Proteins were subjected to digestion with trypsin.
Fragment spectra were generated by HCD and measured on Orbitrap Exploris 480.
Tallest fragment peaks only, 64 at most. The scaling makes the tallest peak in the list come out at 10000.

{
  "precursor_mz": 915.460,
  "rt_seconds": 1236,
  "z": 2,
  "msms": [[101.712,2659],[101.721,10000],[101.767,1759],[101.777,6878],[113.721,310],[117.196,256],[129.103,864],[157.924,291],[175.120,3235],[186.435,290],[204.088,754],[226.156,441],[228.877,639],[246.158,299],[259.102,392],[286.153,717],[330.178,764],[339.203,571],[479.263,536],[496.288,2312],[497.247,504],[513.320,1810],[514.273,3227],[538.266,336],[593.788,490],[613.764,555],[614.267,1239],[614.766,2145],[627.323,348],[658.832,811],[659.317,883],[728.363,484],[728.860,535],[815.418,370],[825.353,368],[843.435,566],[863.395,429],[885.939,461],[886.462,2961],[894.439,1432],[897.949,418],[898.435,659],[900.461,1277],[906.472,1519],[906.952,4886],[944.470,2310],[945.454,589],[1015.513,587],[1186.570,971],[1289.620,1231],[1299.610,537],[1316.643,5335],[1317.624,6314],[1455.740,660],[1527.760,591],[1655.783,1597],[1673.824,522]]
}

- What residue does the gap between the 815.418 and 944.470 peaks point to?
  The difference is 129.052, which corresponds to glutamate (E), residue mass 129.043.

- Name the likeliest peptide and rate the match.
  SGGGVRPGFEGGQMPLQR
Posterior probability: 99%

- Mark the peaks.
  [(175.120, "y1"), (259.102, "b4"), (286.153, "y2-NH3"), (339.203, "internal PLQ"), (496.288, "y4-NH3"), (497.247, "b6-NH3"), (513.320, "y4"), (514.273, "b6"), (593.788, "b13²⁺"), (627.323, "y5-NH3"), (658.832, "y12²⁺"), (659.317, "b14²⁺"), (728.363, "y13-NH3²⁺"), (728.860, "y13-NH3²⁺ 13C"), (815.418, "b9"), (843.435, "y16²⁺"), (886.462, "y8"), (906.472, "precursor-H2O²⁺"), (906.952, "precursor-NH3²⁺"), (944.470, "b10"), (1015.513, "y9"), (1186.570, "b13"), (1289.620, "a14"), (1299.610, "b14-H2O"), (1316.643, "y12"), (1317.624, "b14"), (1455.740, "y13-NH3"), (1527.760, "b16"), (1655.783, "b17")]

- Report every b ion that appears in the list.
  b4, b6, b9, b10, b13, b14, b16 and b17.